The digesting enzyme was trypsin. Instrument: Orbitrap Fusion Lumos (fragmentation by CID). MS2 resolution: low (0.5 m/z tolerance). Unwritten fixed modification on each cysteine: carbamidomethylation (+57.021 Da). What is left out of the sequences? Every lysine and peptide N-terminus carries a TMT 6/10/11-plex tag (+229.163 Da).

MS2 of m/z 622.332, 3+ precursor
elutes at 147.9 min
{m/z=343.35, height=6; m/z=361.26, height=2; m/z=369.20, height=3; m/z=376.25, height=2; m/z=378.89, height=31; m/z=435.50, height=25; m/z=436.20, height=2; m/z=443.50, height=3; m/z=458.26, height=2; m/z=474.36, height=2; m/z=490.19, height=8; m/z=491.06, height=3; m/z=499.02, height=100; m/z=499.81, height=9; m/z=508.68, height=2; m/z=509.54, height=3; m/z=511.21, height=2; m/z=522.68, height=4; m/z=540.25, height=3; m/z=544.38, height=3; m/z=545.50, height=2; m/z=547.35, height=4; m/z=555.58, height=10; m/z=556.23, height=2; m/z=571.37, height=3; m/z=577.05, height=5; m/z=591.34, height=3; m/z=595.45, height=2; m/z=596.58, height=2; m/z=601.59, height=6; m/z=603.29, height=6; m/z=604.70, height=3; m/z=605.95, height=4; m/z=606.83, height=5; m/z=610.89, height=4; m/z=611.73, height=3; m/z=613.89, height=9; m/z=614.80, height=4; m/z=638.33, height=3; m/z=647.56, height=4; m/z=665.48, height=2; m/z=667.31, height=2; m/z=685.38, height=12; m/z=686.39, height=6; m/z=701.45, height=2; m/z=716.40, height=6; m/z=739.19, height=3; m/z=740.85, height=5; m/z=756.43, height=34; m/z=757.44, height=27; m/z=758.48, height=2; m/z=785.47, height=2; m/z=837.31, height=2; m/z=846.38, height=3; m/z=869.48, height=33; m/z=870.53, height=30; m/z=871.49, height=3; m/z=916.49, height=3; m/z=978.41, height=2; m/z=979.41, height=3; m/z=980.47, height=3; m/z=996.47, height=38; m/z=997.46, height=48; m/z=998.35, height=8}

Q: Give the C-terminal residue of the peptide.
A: R, arginine.

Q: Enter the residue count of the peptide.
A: Number of residues: 14.

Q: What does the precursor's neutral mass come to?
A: Neutral mass = 3 × (m/z − 1.00728) = 1863.974 Da.

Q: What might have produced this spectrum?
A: DLLNALPNM(+15.99)FTNTR
Match confidence: secure
Other candidates: none

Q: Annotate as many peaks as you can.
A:
* 499.02 = y8++
* 996.47 = y8
* 756.43 = b5
* 869.48 = b6
* 378.89 = b5++
* 435.50 = b6++
* 685.38 = b4
* 555.58 = y9++
* 686.39 = b4 isotope
* 571.37 = b3
* 638.33 = y5
* 458.26 = b2

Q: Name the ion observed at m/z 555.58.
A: The peak at m/z 555.58 is the ion y9++, which here means the last 9 residues (LPNMFTNTR), charge 2+.

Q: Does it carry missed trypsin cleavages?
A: Zero missed sites.

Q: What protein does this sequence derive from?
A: Protein transport protein Sec24B (SEC24B, O95487), residues 771 to 784.